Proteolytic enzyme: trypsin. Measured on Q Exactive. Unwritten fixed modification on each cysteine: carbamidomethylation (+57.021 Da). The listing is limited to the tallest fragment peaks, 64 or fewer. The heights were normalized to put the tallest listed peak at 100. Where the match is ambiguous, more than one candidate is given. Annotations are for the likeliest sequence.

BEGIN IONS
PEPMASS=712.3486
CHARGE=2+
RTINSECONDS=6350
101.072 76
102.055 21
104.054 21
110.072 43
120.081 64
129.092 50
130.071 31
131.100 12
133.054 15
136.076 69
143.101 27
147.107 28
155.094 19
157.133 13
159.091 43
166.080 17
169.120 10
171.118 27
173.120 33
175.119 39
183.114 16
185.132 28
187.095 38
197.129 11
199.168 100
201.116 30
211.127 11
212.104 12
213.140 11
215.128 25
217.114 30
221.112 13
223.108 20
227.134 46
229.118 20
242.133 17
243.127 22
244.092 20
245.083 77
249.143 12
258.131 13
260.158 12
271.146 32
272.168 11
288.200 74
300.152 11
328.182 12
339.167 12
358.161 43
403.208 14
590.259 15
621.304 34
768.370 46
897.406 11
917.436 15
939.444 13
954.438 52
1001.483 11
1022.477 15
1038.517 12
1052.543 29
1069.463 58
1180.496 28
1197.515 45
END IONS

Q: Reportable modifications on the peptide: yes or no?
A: Modifications to report: none.

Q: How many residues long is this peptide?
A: 12 residues.

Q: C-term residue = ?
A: R = arginine.

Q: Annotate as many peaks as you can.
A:
175.119 y1 +R
288.200 y2 +L
621.304 y5 +SMD
768.370 y6 +F
897.406 y7 +E
954.438 y8 +G
1069.463 y9 +D
1197.515 y10 +Q
1180.496 y10-NH3
590.259 y10-H2O 2+
101.072 imm Q
102.055 imm E
104.054 imm M
120.081 imm F

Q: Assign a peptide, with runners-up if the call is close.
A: LLQDGEFSMDLR 99%

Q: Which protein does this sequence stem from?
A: Profilin-1 (PFN1, P07737), residues 78 to 89.

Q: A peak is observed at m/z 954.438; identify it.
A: The peak at m/z 954.438 is assigned to y8, which represents the last 8 residues (GEFSMDLR), charge 1+.

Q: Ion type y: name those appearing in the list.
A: y1, y2, y5, y6, y7, y8, y9 and y10.

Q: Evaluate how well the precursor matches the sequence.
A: The expected m/z is 712.3479, making the error +0.9 ppm.